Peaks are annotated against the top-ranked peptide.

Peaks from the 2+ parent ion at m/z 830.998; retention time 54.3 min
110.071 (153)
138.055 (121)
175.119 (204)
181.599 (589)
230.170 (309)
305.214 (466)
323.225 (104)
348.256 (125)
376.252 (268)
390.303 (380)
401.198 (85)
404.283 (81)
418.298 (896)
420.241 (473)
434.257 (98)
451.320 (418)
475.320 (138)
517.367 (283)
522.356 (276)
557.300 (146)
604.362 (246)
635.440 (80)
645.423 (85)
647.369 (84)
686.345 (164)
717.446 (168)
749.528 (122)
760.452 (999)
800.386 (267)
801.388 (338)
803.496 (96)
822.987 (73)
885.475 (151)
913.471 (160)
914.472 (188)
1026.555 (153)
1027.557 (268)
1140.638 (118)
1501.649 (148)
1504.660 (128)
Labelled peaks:
y1 451.320
y2 522.356
y3 635.440
b1 420.241
b2 557.300
b3 686.345
b4 800.386
b5 913.471
b6 1026.555
a5 885.475
immonium H 110.071
tag ion 305.214
ID: [TMTpro]-DHENIIIAK[TMTpro]
Probability: 99%
Modifications: a TMTpro tag on the N-terminus and a TMTpro tag on K9; Formula: C62[13C]14H127N15[15N]4O21; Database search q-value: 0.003; Protein match: Protein disulfide-isomerase (P4hb, P09103); Location: 418-426

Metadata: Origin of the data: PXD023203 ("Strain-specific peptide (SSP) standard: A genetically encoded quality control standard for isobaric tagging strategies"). The sample comes from Mus musculus. The sample: material: liver; mixed channels: liver from 8 mouse strains (129S1/SvImJ, A/J, C57BL/6J, CAST/EiJ, NOD/ShiLtJ, NZO/HlLtJ, PWK/PhJ, WSB/EiJ). Protein digestion was performed with trypsin. Fragmentation: HCD; instrument: Orbitrap Eclipse.